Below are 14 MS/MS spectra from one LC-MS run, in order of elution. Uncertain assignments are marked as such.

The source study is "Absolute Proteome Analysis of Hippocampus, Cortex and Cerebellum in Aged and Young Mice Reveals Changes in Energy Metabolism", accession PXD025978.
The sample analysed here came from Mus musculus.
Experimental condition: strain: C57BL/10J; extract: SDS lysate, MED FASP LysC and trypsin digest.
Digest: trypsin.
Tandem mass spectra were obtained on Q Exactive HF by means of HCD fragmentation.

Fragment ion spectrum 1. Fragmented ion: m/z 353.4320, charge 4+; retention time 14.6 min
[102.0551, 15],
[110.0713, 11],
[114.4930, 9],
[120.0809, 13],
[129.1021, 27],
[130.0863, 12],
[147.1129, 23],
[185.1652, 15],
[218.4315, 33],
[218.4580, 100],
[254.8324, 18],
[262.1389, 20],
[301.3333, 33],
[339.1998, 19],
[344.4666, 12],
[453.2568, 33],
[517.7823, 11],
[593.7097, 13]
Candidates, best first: {"HRGRIGIDEDDK": "highly likely, 90%"}
PTMs: none | Backbone bonds with an ion: 5 of 11
Fragment annotation: 147.1129 is y1 +K; 262.1389 is y2 +D; 339.1998 is b6^2+; 453.2568 is b8^2+ +ID; 517.7823 is b9^2+ +E; 129.1021 is y1-H2O; 130.0863 is y1-NH3; 102.0551 is E immonium; 110.0713 is H immonium

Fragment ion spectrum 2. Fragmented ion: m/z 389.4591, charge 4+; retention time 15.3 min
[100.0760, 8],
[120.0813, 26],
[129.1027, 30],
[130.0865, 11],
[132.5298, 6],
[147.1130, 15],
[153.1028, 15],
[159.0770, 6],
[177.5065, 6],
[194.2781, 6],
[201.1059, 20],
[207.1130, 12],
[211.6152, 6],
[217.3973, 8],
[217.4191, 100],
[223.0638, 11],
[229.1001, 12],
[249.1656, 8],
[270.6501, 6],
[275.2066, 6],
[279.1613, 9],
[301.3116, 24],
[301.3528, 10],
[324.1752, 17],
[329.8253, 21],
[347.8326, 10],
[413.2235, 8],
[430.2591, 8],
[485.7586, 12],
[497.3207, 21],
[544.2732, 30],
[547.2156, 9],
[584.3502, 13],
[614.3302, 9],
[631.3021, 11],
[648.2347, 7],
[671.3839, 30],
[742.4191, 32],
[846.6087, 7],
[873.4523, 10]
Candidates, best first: {"AQRQTPMASSPRPK": "almost certain, 99%"}
PTMs: none | Backbone bonds with an ion: 7 of 13
Fragment annotation: 147.1130 is y1 +K; 497.3207 is y4 +PRP; 249.1656 is y4^2+; 584.3502 is y5 +S; 671.3839 is y6 +S; 742.4191 is y7 +A; 873.4523 is y8 +M; 485.7586 is y9^2+ +P; 324.1752 is y9^3+; 129.1027 is y1-H2O; 130.0865 is y1-NH3; 413.2235 is int QRQ

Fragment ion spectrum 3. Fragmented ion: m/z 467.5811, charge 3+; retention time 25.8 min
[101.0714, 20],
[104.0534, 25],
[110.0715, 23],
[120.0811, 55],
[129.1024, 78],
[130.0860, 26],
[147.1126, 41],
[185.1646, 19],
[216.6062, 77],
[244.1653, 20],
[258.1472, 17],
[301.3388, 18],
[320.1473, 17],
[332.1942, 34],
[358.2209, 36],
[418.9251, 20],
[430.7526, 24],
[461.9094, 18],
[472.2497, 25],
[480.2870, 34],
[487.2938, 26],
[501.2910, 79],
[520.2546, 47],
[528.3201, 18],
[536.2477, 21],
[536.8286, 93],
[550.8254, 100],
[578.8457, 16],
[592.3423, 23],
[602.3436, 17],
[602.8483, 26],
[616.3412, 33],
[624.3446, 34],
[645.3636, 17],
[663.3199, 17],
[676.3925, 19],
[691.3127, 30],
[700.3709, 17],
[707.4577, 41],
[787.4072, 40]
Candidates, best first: {"QLYHDVENVRK": "about even, 60%", "other": "about even, 40%"}
Fragment annotation: 147.1126 is y1 +K; 645.3636 is y5; 129.1024 is y1-H2O; 130.0860 is y1-NH3; 320.1473 is b5-H2O^2+; 101.0714 is a1; 461.9094 is prec-NH3^3+; 110.0715 is H immonium

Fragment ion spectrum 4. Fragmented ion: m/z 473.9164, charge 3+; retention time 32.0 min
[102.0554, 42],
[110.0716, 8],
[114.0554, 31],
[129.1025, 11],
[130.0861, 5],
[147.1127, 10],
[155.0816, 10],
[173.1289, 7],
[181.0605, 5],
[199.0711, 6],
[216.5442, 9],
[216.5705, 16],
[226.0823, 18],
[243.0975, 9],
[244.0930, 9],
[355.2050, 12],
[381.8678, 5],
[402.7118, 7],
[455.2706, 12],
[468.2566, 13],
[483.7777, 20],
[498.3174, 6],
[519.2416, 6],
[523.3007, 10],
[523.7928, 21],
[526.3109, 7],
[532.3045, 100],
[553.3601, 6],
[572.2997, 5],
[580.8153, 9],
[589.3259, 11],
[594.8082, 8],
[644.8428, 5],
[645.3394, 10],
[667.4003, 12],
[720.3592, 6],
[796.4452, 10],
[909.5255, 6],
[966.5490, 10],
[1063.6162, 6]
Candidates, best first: {"(ac)-AENPGLENHRIK": "almost certain, 99%"}
PTMs: acetylation on the N-terminus | Backbone bonds with an ion: 9 of 11
Fragment annotation: 147.1127 is y1 +K; 553.3601 is y4 +HRI; 667.4003 is y5 +N; 796.4452 is y6 +E; 909.5255 is y7 +L; 455.2706 is y7^2+; 966.5490 is y8 +G; 483.7777 is y8^2+; 532.3045 is y9^2+ +P; 355.2050 is y9^3+; 589.3259 is y10^2+ +N; 114.0554 is b1 +(ac)-A; 243.0975 is b2 +E; 129.1025 is y1-H2O; 130.0861 is y1-NH3; 523.3007 is y9-H2O^2+; 523.7928 is y9-NH3^2+; 580.8153 is y10-NH3^2+; 644.8428 is y11-H2O^2+; 645.3394 is y11-NH3^2+; 155.0816 is int PG; 226.0823 is int EN-H2O; 244.0930 is int EN; 102.0554 is E immonium; 110.0716 is H immonium

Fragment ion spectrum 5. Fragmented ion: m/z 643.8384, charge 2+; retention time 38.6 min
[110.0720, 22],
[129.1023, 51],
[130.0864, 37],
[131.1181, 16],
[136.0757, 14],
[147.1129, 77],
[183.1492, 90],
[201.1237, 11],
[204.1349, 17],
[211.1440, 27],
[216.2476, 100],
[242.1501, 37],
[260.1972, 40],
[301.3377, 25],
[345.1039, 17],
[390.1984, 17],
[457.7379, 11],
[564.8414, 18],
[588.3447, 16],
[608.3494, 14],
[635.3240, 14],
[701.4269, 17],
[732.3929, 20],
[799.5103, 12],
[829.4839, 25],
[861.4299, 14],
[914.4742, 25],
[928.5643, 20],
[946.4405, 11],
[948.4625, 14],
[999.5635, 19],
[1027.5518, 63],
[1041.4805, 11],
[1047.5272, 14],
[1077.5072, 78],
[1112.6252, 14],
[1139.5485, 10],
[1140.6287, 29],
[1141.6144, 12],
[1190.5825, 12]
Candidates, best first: {"DDNIQIGREVK": "almost certain, 99%"}
PTMs: none | Backbone bonds with an ion: 6 of 10
Fragment annotation: 147.1129 is y1 +K; 588.3447 is y5; 701.4269 is y6 +I; 829.4839 is y7 +Q; 345.1039 is b3 +DDN; 1041.4805 is b9; 129.1023 is y1-H2O; 130.0864 is y1-NH3; 635.3240 is prec-NH3^2+

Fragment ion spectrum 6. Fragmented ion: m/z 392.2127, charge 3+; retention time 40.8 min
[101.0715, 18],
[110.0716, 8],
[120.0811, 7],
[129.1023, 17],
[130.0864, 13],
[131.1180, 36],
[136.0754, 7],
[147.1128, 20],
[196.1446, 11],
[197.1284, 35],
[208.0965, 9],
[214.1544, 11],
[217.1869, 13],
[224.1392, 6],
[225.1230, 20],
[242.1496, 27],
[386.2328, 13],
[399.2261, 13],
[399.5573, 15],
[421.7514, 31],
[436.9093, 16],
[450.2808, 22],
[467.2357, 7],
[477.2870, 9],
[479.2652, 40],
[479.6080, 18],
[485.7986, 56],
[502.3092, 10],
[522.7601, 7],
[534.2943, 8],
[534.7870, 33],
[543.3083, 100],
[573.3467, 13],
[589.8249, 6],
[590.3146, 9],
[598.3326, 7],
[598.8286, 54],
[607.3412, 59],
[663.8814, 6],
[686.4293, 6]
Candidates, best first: {"LQGEIDRCLK": "about even, 60%", "other": "about even, 40%"}
Fragment annotation: 147.1128 is y1 +K; 467.2357 is y8^2+; 242.1496 is b2 +LQ; 129.1023 is y1-H2O; 130.0864 is y1-NH3; 522.7601 is y9-NH3^2+; 224.1392 is b2-H2O; 225.1230 is b2-NH3; 214.1544 is a2; 101.0715 is Q immonium

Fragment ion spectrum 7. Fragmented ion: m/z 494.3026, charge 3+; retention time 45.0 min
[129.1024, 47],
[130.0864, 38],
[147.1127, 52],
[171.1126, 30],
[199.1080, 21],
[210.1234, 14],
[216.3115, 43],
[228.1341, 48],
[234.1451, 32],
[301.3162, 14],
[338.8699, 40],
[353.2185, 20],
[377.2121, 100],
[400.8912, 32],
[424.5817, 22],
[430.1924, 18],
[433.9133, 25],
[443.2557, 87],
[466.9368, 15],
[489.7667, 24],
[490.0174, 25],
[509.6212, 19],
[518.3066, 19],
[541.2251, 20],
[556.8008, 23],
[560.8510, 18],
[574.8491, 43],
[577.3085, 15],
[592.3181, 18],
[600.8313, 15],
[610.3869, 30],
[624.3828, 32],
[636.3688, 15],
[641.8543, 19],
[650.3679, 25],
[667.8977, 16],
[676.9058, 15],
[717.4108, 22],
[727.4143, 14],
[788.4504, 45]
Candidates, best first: {"LRPENVRVAIVSK": "highly likely, 90%"}
PTMs: none | Backbone bonds with an ion: 4 of 12
Fragment annotation: 147.1127 is y1 +K; 234.1451 is y2 +S; 518.3066 is b9^2+; 574.8491 is b10^2+ +I; 624.3828 is b11^2+ +V; 667.8977 is b12^2+ +S; 129.1024 is y1-H2O; 130.0864 is y1-NH3; 592.3181 is b5-H2O

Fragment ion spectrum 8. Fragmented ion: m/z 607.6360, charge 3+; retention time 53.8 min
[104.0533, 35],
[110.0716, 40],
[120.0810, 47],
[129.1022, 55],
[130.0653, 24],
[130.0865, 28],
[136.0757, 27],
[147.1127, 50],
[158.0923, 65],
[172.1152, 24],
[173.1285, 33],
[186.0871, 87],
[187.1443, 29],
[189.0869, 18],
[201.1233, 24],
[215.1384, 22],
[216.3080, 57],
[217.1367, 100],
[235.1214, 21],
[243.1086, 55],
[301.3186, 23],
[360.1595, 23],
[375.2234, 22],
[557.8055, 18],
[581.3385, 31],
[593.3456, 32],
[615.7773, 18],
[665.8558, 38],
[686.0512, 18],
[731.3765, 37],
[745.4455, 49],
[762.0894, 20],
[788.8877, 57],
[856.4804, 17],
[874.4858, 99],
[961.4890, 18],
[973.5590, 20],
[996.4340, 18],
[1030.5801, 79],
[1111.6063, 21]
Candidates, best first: {"MIDMPVERMHPHLSK": "highly likely, 90%"}
PTMs: none | Backbone bonds with an ion: 5 of 14
Fragment annotation: 147.1127 is y1 +K; 581.3385 is y5; 665.8558 is y11^2+; 731.3765 is y12^2+ +M; 788.8877 is y13^2+ +D; 360.1595 is b3 +MID; 129.1022 is y1-H2O; 130.0865 is y1-NH3; 217.1367 is a2; 104.0533 is M immonium; 110.0716 is H immonium
Likely interfering peptide: NAGVEGSLIVEK (2+), giving 186.0871 is b2; 243.1086 is b3; 375.2234 is y3; 745.4455 is y7; 874.4858 is y8; 973.5590 is y9; 1030.5801 is y10

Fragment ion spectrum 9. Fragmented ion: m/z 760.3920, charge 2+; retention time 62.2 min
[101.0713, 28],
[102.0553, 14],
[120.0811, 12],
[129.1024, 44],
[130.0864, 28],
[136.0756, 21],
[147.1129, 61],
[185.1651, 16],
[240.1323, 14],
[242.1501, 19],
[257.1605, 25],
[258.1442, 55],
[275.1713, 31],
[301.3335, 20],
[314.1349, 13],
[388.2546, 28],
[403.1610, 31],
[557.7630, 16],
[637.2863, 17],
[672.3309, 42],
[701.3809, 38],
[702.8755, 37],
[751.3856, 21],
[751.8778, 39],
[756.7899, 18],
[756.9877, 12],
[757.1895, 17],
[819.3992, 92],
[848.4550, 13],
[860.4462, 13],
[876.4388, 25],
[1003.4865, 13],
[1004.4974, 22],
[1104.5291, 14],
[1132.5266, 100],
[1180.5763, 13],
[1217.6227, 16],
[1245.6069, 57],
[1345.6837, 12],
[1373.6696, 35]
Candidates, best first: {"DRGLTEFPSELQK": "almost certain, 99%"}
PTMs: none | Backbone bonds with an ion: 7 of 12
Fragment annotation: 147.1129 is y1 +K; 275.1713 is y2 +Q; 388.2546 is y3 +L; 701.3809 is y6 +PSE; 848.4550 is y7 +F; 702.8755 is y12^2+; 672.3309 is b6; 819.3992 is b7 +F; 1003.4865 is b9 +PS; 1132.5266 is b10 +E; 1245.6069 is b11 +L; 1373.6696 is b12 +Q; 129.1024 is y1-H2O; 130.0864 is y1-NH3; 257.1605 is y2-H2O; 258.1442 is y2-NH3; 557.7630 is b10-H2O^2+; 1104.5291 is a10; 1217.6227 is a11; 751.3856 is prec-H2O^2+; 751.8778 is prec-NH3^2+; 242.1501 is int LQ; 314.1349 is int PSE; 101.0713 is Q immonium; 102.0553 is E immonium; 120.0811 is F immonium

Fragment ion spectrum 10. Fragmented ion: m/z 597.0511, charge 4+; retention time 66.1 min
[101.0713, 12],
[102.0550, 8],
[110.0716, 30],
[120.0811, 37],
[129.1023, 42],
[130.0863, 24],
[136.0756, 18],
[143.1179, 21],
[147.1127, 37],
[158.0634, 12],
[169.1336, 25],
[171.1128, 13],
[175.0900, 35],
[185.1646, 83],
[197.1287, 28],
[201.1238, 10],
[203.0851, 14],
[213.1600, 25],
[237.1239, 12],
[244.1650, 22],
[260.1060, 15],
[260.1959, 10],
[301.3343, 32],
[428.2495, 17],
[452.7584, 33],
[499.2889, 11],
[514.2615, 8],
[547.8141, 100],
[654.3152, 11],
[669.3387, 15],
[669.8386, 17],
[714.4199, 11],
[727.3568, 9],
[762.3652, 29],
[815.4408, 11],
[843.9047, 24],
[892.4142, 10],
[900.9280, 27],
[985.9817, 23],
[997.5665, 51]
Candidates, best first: {"VICVGLNYADHCQEQNVRVPK": "highly likely, 90%"}
PTMs: none | Backbone bonds with an ion: 8 of 20
Fragment annotation: 147.1127 is y1 +K; 244.1650 is y2 +P; 669.3387 is y11^2+; 762.3652 is y13^2+ +AD; 843.9047 is y14^2+ +Y; 900.9280 is y15^2+ +N; 985.9817 is y17^2+ +GL; 213.1600 is b2 +VI; 129.1023 is y1-H2O; 130.0863 is y1-NH3; 892.4142 is y15-NH3^2+; 185.1646 is a2; 260.1060 is int CVG; 101.0713 is Q immonium; 102.0550 is E immonium; 110.0716 is H immonium; 136.0756 is Y immonium; 669.8386 is y11^2+ isotope

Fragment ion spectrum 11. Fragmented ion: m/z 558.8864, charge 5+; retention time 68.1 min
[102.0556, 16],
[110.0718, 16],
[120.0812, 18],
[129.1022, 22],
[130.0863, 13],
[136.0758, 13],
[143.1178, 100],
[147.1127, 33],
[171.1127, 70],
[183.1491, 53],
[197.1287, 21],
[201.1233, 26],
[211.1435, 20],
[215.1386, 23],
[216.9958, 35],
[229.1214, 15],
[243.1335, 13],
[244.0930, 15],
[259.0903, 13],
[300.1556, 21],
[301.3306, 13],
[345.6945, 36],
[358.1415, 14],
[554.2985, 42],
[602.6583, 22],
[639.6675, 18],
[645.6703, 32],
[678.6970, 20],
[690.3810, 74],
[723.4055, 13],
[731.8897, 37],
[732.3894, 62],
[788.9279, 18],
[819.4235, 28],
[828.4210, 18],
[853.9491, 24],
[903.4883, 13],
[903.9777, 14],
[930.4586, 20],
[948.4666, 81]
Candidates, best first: {"EIDQEAAVEVSQLRDPQHDLDRVK": "highly likely, 90%"}
PTMs: none | Backbone bonds with an ion: 7 of 23
Fragment annotation: 147.1127 is y1 +K; 554.2985 is y9^2+; 853.9491 is y14^2+; 903.4883 is y15^2+ +V; 602.6583 is y15^3+; 645.6703 is y16^3+ +E; 678.6970 is y17^3+ +V; 243.1335 is b2 +EI; 129.1022 is y1-H2O; 130.0863 is y1-NH3; 102.0556 is a1; 215.1386 is a2; 300.1556 is int AVE; 110.0718 is H immonium

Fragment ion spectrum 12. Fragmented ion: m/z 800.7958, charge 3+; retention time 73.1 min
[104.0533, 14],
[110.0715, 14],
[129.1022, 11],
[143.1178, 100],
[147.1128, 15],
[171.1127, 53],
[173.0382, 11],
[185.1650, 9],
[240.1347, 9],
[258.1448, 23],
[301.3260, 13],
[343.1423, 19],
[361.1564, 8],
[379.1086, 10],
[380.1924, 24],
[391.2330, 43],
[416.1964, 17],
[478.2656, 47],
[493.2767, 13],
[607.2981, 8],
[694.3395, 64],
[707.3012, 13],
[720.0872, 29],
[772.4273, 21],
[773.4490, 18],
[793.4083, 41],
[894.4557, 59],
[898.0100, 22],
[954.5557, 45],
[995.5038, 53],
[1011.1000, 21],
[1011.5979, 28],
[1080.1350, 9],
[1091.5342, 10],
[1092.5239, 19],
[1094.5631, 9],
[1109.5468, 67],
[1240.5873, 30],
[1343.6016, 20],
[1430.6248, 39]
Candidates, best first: {"LEHLITELVHQRDVTRSLIK": "about even, 60%", "other": "about even, 40%"}
Fragment annotation: 147.1128 is y1 +K; 898.0100 is y15^2+; 954.5557 is y16^2+ +I; 1011.1000 is y17^2+ +L; 720.0872 is y18^3+ +H; 380.1924 is b3 +LEH; 493.2767 is b4 +L; 129.1022 is y1-H2O; 110.0715 is H immonium; 1011.5979 is y17^2+ isotope
Likely interfering peptide: GISCMNTTVSESPFK (2+), giving 171.1127 is b2; 258.1448 is b3; 361.1564 is b4; 391.2330 is y3; 478.2656 is y4; 694.3395 is y6; 793.4083 is y7; 894.4557 is y8; 995.5038 is y9; 1109.5468 is y10; 1240.5873 is y11; 1343.6016 is y12; 1430.6248 is y13

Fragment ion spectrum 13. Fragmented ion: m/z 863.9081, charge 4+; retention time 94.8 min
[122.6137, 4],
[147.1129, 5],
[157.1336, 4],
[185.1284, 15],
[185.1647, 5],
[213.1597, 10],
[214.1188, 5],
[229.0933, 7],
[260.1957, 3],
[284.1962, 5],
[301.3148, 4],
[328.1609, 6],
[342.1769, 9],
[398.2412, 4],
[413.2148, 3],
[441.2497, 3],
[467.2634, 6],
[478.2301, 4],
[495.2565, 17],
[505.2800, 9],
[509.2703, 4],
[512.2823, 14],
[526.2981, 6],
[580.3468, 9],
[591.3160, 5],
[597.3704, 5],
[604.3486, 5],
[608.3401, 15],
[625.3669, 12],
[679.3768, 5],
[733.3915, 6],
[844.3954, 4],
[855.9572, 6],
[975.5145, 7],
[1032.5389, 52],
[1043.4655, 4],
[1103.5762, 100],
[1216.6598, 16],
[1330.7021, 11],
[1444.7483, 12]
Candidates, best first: {"LVIPGGIDTSTHFHQTFMNATCVDDFYHGTK": "about even, 60%", "other": "about even, 40%"}
Fragment annotation: 147.1129 is y1 +K; 213.1597 is b2 +LV; 185.1647 is a2
Likely interfering peptide: LAVNNIAGIEEVNMIK (2+), giving 185.1284 is b2; 260.1957 is y2; 284.1962 is b3; 398.2412 is b4; 505.2800 is y4; 512.2823 is b5; 604.3486 is y5; 625.3669 is b6; 733.3915 is y6; 975.5145 is y8; 1032.5389 is y9; 1103.5762 is y10; 1216.6598 is y11; 1330.7021 is y12; 1444.7483 is y13

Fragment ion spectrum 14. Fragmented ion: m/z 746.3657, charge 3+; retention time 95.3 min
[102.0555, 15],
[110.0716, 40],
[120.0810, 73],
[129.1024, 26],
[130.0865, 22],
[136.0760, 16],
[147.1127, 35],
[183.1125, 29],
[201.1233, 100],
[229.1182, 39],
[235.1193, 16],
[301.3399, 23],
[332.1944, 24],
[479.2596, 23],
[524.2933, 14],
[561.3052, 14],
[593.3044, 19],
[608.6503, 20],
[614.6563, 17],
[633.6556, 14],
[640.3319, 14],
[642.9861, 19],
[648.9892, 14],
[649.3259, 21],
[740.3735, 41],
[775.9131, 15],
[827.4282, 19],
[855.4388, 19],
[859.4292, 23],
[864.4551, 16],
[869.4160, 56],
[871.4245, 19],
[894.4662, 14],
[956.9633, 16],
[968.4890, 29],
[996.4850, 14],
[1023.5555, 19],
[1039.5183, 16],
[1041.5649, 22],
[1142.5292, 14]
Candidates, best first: {"(pyro)-QTIGNSCGTIGLIHAVANNQDK": "highly likely, 90%"}
PTMs: cyclisation to pyroglutamate on the N-terminus | Backbone bonds with an ion: 6 of 21
Fragment annotation: 147.1127 is y1 +K; 859.4292 is y8; 996.4850 is y9 +H; 640.3319 is y12^2+ +GLI; 775.9131 is y15^2+ +GTI; 827.4282 is y16^2+ +C; 129.1024 is y1-H2O; 130.0865 is y1-NH3; 740.3735 is prec-H2O^3+; 110.0716 is H immonium
Likely interfering peptide: EVLADRPLFPHVLCHNCAVEFNFGQK (4+), giving 229.1182 is b2; 332.1944 is y3; 479.2596 is y4; 593.3044 is y5; 869.4160 is y7; 968.4890 is y8; 1039.5183 is y9; 1041.5649 is b9; 1142.5292 is y10